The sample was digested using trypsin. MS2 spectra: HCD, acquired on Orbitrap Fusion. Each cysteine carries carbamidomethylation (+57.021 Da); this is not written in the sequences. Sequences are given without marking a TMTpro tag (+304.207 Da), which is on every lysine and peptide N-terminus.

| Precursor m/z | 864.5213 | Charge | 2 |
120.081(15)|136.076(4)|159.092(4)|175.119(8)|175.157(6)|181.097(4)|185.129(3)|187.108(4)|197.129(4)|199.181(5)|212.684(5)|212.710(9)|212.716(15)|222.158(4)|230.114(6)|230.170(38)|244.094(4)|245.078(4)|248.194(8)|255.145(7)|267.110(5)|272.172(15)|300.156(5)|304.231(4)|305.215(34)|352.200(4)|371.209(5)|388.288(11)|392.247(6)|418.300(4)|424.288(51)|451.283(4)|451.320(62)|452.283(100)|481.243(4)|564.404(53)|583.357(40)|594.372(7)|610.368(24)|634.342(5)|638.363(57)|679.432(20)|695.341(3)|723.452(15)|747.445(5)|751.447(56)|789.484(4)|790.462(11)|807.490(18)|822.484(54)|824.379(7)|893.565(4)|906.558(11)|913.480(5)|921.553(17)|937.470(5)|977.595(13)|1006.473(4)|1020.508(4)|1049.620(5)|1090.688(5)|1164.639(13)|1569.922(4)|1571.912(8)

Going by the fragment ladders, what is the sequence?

At charge 2+, a precursor m/z of 864.5213 gives a neutral mass of 1727.028 Da.

The y series goes from the C-terminus, and its starting value is water plus a proton (19.018):
y1 451.320: +432.302 = K(+304.21)
y2 564.404: +113.084 = L/I
y3 679.432: +115.028 = D
y4 807.490: +128.058 = Q
y5 906.558: +99.068 = V
y6 977.595: +71.037 = A
y7 1090.688: +113.093 = L/I
From the final y ion to the full peptide (MH+): 637.35 = possibly F + W, after taking off the terminal +304.21

b-ion ladder, read starting at the N-terminus, from a single proton (1.007):
b1 452.283: +451.276 = F with the terminal +304.21
b2 638.363: +186.080 = W
b3 751.447: +113.084 = L/I
b4 822.484: +71.037 = A
b5 921.553: +99.069 = V
b6 1049.620: +128.067 = Q
b7 1164.639: +115.019 = D
Last b ion to whole peptide (MH+, less water): 545.39 = possibly K(+304.21) + L/I

The assignment is FWLAVQDLK, and calculation gives its mass as 1727.027 Da. Caveat: nothing in these steps tells L from I.

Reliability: almost certain
Interpreted peaks: imm(F) = 120.081, imm(W) = 159.092, int LA = 185.129, int QD = 244.094, intact tag = 305.215, int WLA = 371.209, a1 = 424.288, y1 = 451.320, b1 = 452.283, y2 = 564.404, a2 = 610.368, b2 = 638.363, y3 = 679.432, a3 = 723.452, b3 = 751.447, y4-H2O = 789.484, y4-NH3 = 790.462, y4 = 807.490, b4 = 822.484, y5 = 906.558, b5 = 921.553, y6 = 977.595, b6 = 1049.620, y7 = 1090.688, b7 = 1164.639